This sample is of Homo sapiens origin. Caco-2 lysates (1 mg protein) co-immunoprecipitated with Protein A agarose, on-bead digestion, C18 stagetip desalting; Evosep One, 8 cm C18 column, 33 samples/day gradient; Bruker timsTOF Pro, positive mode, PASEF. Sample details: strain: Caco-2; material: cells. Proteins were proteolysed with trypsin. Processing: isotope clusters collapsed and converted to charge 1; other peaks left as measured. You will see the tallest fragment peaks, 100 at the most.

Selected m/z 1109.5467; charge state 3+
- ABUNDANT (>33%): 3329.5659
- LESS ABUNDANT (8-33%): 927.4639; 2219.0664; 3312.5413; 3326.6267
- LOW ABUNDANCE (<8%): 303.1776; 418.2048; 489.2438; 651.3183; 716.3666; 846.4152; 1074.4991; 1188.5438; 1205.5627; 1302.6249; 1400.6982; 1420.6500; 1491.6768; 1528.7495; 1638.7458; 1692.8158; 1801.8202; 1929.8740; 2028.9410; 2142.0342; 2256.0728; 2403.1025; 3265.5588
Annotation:
* 1400.70 = y12
* 2142.03 = y18
* 2256.07 = y19
Interpretation: NGIPYWIVKNSWGPQWGM[+15.9949]NGYFLIERGK (confidence 25%) / DLAEIGIAVGNNDVKQPEGTGM[+15.9949]IDEEFTVAR plus a sodium ion in place of a proton (+21.982 Da), site not determined (confidence 20%)
The fragments do not clearly separate these candidates.
Observed mass: 3325.618 Da